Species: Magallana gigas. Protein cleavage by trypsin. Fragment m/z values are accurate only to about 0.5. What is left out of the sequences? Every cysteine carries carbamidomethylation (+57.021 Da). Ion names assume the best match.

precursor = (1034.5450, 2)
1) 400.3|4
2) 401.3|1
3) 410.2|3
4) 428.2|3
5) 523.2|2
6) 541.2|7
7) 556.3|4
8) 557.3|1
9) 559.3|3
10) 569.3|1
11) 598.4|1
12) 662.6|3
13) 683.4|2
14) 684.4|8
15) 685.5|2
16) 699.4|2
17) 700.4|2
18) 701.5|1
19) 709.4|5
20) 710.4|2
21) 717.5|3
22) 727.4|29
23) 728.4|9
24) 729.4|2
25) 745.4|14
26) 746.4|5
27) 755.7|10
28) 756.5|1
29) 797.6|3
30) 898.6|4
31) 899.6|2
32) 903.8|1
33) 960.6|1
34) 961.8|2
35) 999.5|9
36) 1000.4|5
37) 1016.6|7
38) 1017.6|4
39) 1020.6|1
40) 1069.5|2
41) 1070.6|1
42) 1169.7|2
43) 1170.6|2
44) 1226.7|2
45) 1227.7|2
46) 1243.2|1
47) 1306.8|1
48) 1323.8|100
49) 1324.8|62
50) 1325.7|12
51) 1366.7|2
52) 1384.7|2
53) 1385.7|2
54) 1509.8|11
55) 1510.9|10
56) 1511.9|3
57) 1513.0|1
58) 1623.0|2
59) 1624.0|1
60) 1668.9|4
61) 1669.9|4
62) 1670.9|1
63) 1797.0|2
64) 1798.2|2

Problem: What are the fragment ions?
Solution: y3+ (400.3), b5-H2O+ (428.2), b6-H2O+ (541.2), y5+ (556.3), y5+ isotope (557.3), b6+ (559.3), y13++ (662.6), y6+ (684.4), y6+ isotope (685.5), a7+ (717.5), b7-H2O+ (727.4), b7-H2O+ isotope (728.4), b7+ (745.4), b7+ isotope (746.4), y14++ (755.7), y7+ (797.6), y8+ (898.6), y9+ (999.5), y9+ isotope (1000.4), b11+ (1069.5), b11+ isotope (1070.6), y11+ (1169.7), y13+ (1323.8), y13+ isotope (1324.8), b14+ (1384.7), b14+ isotope (1385.7), y14+ (1509.8), y14+ isotope (1510.9), b17+ (1668.9), b17+ isotope (1669.9), b18+ (1797.0), b18+ isotope (1798.2)

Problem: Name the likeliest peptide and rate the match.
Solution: ETGSALWPGGLTTIQGVQPR
Probability: 0.99

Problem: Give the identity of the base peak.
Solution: The annotation at m/z 1323.8 is y13+, which stands for the last 13 residues (PGGLTTIQGVQPR), charge 1+.

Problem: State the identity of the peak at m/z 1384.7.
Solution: You are looking at b14+ at m/z 1384.7, which corresponds to the first 14 residues (ETGSALWPGGLTTI), charge 1+.

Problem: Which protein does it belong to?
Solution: Ectonucleotide pyrophosphatase/phosphodiesterase family member 5 (A0A8W8J491), residues 130 to 149 (not unique: other genes encoding it, 2).

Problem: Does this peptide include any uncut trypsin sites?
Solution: None.